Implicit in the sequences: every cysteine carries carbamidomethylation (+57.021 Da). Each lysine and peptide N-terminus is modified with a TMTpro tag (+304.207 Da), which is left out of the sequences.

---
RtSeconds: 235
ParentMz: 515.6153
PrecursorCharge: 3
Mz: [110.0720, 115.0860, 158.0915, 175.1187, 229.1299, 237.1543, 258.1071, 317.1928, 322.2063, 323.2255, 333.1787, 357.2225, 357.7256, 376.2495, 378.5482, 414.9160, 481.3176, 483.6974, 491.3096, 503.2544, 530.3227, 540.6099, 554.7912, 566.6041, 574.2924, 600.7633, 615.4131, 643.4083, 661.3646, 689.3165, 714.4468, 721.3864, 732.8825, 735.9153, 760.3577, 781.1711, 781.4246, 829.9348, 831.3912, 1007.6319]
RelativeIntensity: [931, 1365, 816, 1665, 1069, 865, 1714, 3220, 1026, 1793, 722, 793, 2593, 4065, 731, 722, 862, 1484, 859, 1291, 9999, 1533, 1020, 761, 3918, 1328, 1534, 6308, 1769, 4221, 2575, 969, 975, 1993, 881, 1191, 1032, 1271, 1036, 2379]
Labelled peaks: y1 (175.1187); y3 (317.1928); y5 (503.2544); y6 (574.2924); y7 (689.3165); y8 (760.3577); y9 (831.3912); b1 (376.2495); b3 (530.3227); b4 (643.4083); b5 (714.4468); y1-NH3 (158.0915); y2-NH3 (229.1299); a4 (615.4131); internal-AAD (258.1071)
Candidates, best first:
#1 APGLAAADAADAAR	secure
Elemental formula: C59[13C]7H110N18[15N]2O22; Calculated mass: 1543.8279 Da; Intensity explained: 59%; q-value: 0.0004; Protein's organism: Homo sapiens; Observed mass: 1543.824 Da; Stretches of unproven order: P2-G3, A10-D11

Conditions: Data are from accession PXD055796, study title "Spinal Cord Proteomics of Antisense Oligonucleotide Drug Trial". This one is from Homo sapiens. Protein cleavage by trypsin. Recorded with HCD fragmentation (instrument: Orbitrap Astral).